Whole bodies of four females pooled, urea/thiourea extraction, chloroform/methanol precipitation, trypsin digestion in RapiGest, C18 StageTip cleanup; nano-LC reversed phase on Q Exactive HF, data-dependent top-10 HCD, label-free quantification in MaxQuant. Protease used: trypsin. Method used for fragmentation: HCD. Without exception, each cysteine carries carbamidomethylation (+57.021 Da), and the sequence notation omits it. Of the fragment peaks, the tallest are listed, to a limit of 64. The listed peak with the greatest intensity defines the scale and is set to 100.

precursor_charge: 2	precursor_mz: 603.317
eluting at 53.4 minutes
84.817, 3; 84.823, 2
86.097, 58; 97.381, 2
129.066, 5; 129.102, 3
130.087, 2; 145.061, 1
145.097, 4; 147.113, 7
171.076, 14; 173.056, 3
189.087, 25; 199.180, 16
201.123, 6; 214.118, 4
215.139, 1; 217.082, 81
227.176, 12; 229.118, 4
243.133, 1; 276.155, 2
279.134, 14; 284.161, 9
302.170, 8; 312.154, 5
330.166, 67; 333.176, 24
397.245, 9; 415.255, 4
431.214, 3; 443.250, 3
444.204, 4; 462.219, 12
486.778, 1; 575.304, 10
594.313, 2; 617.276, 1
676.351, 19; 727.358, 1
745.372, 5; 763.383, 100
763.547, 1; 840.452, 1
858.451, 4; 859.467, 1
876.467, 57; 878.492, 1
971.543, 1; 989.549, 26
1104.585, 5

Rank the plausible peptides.
TDLLSTLEGEK 99%

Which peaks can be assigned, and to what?
763.383 y7
217.082 b2
330.166 b3
86.097 imm(L/I)
876.467 y8
989.549 y9
189.087 a2
333.176 y3
676.351 y6
199.180 int(LL-CO)
462.219 y4
227.176 int(LL)
575.304 y5
302.170 a3
147.113 y1
201.123 int(LS)
312.154 b3-H2O
745.372 y7-H2O
1104.585 y10
415.255 a4
229.118 int(DL)
858.451 y8-H2O
444.204 y4-H2O
443.250 b4
129.102 y1-H2O
431.214 int(STLE)
276.155 y2
594.313 p-H2O++
130.087 y1-NH3
971.543 y9-H2O
215.139 int(TL)
243.133 int(LE)

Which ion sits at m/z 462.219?
Peak at m/z 462.219, assigned y4: the last 4 residues (EGEK), charge 1+.

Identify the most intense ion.
m/z 763.383 corresponds to y7, i.e. the last 7 residues (STLEGEK), charge 1+.